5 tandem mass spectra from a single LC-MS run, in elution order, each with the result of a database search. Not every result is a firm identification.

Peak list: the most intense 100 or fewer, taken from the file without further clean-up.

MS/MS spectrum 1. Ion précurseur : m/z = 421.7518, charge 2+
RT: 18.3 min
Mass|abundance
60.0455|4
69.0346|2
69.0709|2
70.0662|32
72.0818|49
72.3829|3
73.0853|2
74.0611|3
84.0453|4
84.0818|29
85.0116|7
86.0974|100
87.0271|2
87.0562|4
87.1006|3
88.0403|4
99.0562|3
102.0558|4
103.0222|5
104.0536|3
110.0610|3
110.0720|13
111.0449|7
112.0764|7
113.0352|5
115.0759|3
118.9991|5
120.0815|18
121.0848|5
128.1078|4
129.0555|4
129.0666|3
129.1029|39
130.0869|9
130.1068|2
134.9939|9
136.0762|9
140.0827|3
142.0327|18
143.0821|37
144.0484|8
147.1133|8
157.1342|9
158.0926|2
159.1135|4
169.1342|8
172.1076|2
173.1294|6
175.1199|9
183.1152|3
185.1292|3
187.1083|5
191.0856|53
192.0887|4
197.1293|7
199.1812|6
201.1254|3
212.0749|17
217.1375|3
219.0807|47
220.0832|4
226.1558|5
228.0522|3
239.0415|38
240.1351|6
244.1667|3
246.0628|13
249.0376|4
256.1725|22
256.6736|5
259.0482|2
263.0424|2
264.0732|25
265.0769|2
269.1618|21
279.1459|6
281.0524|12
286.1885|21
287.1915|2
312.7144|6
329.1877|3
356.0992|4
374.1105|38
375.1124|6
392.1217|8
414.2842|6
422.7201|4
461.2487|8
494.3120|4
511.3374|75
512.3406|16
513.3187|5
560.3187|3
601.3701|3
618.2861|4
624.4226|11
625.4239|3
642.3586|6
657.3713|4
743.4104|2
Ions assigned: y_2 +PR[+14.0157] (286.1885), y_3 +K (414.2842), y_4 +P (511.3374), y_4++ (256.1725), y_5 +L (624.4226), y_5++ (312.7144), b_2 +SM (219.0807), y_1-NH3 (172.1076), y_2-NH3 (269.1618), y_4-NH3 (494.3120), a_1 (60.0455), a_2 (191.0856), immonium P (70.0662), immonium K-NH3 (84.0818), immonium L/I (86.0974), immonium M (104.0536), immonium L/I iso1 (87.1006), a_2 iso1 (192.0887), b_2 iso1 (220.0832), y_4++ iso1 (256.6736), y_2 iso1 (287.1915), y_4 iso1 (512.3406), y_5 iso1 (625.4239)
Interpretation: SMLPKPR[+14.0157]
Estimated confidence: weak
Measured neutral mass: 841.489 Da

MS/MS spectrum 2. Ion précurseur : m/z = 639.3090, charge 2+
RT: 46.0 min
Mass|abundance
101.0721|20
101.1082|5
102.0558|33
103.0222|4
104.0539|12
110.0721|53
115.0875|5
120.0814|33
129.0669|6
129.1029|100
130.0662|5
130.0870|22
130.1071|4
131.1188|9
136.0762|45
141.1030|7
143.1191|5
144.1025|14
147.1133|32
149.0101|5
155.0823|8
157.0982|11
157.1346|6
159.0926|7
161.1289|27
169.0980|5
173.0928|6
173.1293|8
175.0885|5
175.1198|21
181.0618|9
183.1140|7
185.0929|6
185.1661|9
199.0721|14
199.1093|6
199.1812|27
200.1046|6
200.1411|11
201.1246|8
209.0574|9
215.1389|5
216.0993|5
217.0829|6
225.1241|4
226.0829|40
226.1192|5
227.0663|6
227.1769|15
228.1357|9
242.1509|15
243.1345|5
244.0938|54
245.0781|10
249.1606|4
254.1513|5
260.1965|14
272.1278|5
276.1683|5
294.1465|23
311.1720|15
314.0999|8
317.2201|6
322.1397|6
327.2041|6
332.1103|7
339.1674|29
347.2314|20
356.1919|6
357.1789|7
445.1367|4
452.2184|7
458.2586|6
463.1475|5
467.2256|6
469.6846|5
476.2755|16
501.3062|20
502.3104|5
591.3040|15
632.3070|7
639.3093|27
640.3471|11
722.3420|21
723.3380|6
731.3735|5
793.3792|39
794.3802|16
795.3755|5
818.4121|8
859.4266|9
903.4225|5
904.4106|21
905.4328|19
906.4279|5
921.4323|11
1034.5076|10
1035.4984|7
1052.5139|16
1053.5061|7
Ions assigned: -
Interpretation: none found
Measured neutral mass: 1276.603 Da

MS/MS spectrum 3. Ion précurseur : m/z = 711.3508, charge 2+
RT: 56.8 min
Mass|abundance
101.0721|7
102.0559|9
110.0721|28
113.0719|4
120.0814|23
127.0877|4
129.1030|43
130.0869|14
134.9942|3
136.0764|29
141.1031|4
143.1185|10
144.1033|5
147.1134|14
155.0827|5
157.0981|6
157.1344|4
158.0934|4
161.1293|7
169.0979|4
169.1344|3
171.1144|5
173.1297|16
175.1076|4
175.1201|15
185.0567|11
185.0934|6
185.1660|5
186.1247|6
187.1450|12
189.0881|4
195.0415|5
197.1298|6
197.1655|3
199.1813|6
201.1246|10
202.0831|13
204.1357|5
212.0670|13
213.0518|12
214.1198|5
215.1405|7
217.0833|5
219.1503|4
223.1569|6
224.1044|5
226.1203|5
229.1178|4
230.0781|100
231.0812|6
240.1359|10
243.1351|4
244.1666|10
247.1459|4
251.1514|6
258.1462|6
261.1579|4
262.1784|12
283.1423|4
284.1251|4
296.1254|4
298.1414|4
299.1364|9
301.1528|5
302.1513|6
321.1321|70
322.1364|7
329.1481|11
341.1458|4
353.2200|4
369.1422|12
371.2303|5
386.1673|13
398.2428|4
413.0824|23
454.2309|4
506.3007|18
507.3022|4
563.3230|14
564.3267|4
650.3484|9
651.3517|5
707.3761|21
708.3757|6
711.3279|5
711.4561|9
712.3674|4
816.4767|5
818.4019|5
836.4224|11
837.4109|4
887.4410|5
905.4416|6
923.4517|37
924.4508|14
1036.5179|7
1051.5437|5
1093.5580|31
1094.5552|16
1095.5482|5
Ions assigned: -
Interpretation: no peptide assigned
Measured neutral mass: 1420.687 Da

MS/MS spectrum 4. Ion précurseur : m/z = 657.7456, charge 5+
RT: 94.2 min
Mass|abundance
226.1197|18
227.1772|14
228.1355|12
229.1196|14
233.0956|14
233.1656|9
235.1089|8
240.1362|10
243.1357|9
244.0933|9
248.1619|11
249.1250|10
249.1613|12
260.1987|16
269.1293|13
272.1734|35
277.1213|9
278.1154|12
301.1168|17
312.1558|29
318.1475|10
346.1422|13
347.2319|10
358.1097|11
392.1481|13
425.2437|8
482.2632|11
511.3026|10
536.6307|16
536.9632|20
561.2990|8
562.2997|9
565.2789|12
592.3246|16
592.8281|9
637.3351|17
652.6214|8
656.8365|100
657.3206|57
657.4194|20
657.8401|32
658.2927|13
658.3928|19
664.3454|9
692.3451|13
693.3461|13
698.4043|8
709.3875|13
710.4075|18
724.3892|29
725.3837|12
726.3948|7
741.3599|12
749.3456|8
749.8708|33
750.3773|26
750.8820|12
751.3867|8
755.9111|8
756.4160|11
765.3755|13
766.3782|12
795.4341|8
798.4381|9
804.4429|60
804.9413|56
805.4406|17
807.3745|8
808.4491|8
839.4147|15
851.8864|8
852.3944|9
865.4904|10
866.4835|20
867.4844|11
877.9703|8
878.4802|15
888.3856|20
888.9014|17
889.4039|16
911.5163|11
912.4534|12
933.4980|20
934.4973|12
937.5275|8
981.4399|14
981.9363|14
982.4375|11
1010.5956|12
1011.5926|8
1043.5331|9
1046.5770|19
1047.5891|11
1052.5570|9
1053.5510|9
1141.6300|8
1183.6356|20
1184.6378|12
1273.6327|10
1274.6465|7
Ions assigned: y_2 +LK (260.1987), y_4 +HN (511.3026), y_6 +HF (795.4341), y_8 +FT (1043.5331), y_10 +TE (1273.6327), y_10++ (637.3351), y_12++ +PQ (749.8708), b_2 +LI (227.1772), b_8 (911.5163), b_9 +V (1010.5956), b_10 +M (1141.6300), y_7-H2O (878.4802), y_11-H2O++ (692.3451), y_12-NH3++ (741.3599), y_12++ iso1 (750.3773), y_12++ iso2 (750.8820), y_12++ iso3 (751.3867), b_9 iso1 (1011.5926), y_10 iso1 (1274.6465)
Interpretation: LIDNKLDVVMVGGADMIPQTEFTHFHNLK via the M+2 peak
Estimated confidence: strong
Modified residues: none | Monoisotopic mass: 3281.6577 Da | Share of listed intensity explained: 16% | Cleavages seen: 10 of 28 | Measured neutral mass: 3283.692 Da (M+2 peak) | Order taken from the database: D3-V8, V11-I17, P18-Q19, T20-E21, F22-T23, H24-F25, H26-N27, L28-K29

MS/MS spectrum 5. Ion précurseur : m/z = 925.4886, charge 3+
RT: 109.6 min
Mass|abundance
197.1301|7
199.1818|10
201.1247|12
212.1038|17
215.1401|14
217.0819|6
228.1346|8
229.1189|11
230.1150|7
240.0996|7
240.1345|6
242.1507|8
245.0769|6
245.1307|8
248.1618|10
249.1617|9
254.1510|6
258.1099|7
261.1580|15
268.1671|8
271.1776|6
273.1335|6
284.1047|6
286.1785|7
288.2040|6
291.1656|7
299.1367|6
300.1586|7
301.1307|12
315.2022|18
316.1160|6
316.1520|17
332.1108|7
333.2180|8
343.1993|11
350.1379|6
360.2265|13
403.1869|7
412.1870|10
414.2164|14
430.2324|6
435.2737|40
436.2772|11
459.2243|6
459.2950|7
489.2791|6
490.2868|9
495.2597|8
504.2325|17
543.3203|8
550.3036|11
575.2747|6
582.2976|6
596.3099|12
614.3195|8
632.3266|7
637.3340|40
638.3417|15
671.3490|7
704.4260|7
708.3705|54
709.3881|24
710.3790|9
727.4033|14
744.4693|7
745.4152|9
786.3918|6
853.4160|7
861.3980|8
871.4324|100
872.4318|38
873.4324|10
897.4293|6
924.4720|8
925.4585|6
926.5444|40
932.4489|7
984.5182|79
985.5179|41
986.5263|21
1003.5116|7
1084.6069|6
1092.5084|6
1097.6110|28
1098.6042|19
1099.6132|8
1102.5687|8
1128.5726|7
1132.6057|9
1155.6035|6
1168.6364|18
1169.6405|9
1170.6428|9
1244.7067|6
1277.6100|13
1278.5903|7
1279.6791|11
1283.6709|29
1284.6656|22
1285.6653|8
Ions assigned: y_2 +LR (288.2040), y_3 +F (435.2737), y_4 +D (550.3036), y_5 +S (637.3340), y_6 +A (708.3705), y_7 +Y (871.4324), y_8 +I (984.5182), y_9 +I (1097.6110), y_10 +A (1168.6364), y_11 +D (1283.6709), b_3 +ATG (230.1150), b_4 +L (343.1993), b_5 +S (430.2324), b_7 +TT (632.3266), b_8 +I (745.4152), b_11 +SNG (1003.5116), b_12 +V (1102.5687), y_2-NH3 (271.1776), y_7-H2O (853.4160), b_3-H2O (212.1038), b_7-H2O (614.3195), b_8-H2O (727.4033), a_4 (315.2022), internal TI-H2O (197.1301), internal LS (201.1247), internal TI (215.1401), internal ID (229.1189), internal IDA (300.1586), internal SID (316.1520), internal SDF (350.1379), internal SSID (403.1869), y_3 iso1 (436.2772), y_5 iso1 (638.3417), y_7 iso1 (872.4318), y_7 iso2 (873.4324), y_8 iso1 (985.5179), y_8 iso2 (986.5263), y_10 iso1 (1169.6405), y_10 iso2 (1170.6428), y_11 iso1 (1284.6656), y_11 iso2 (1285.6653)
Interpretation: ATGLSTTISNGVTSSIDAIIYASDFLR via the M+1 peak
Estimated confidence: very strong
Modified residues: none | Monoisotopic mass: 2772.4182 Da | Share of listed intensity explained: 60% | Cleavages seen: 17 of 26 | Measured neutral mass: 2773.444 Da (M+1 peak) | Order taken from the database: A1-G3, S9-G11, T13-I16, L26-R27

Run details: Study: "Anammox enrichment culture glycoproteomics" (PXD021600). Species in the dataset: Candidatus Kuenenia stuttgartensis and Candidatus Brocadia sapporoensis. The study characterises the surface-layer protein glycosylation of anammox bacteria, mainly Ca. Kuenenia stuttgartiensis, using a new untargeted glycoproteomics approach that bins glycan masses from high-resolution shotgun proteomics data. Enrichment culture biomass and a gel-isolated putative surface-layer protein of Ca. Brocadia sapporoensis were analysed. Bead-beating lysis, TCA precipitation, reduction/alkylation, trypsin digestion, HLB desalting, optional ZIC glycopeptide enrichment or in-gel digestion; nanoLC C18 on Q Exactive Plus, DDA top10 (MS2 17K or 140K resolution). The sample: material: enrichment culture biomass. Digestion was done with trypsin. The data were collected using HCD fragmentation.